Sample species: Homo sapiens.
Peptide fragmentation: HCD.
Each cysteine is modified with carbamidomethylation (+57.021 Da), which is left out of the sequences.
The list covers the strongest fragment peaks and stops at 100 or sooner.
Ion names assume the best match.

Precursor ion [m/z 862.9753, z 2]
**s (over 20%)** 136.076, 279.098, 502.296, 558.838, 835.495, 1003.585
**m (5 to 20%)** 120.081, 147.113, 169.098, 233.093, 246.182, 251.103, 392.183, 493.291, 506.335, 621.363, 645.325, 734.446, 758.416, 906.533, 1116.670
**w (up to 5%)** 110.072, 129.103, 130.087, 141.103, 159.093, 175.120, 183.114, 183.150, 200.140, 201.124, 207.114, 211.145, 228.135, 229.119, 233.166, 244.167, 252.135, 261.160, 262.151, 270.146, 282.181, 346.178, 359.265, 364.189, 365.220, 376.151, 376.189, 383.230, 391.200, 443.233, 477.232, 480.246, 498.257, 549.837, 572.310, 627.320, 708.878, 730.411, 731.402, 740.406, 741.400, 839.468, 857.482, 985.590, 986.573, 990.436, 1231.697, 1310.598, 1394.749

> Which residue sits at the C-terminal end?
K, that is, lysine.

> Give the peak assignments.
147.113,y1
246.182,y2
359.265,y3
506.335,y4
621.363,y5
734.446,y6
835.495,y7
906.533,y8
1003.585,y9
502.296,y9^2+
1116.670,y10
558.838,y10^2+
1231.697,y11
1394.749,y12
129.103,y1-18
130.087,y1-17
493.291,y9-18^2+
549.837,y10-18^2+
141.103,internal PA-28
169.098,internal PA
183.150,internal LP-28
200.140,internal AK
201.124,internal DL-28
211.145,internal LP
229.119,internal DL
233.166,internal FI-28
251.103,internal YD-28
252.135,internal PAT-18
261.160,internal FI
270.146,internal PAT
279.098,internal YD
282.181,internal LPA
376.189,internal IDF
383.230,internal LPAT
392.183,internal YDL
477.232,internal TIDF
498.257,internal PATID
645.325,internal PATIDF
120.081,immonium F
136.076,immonium Y

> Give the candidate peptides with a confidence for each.
1) MAKYDLPATIDFIVK	good

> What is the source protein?
Gastric triacylglycerol lipase (LIPF, P07098), residues 145 to 159.

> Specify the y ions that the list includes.
y1, y2, y3, y4, y5, y6, y7, y8, y9, y10, y11 and y12.

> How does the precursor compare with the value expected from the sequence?
Computed m/z 862.9682, giving +8.2 ppm error.

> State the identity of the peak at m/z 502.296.
The identity of the m/z 502.296 peak is y9^2+: the last 9 residues (PATIDFIVK), charge 2+.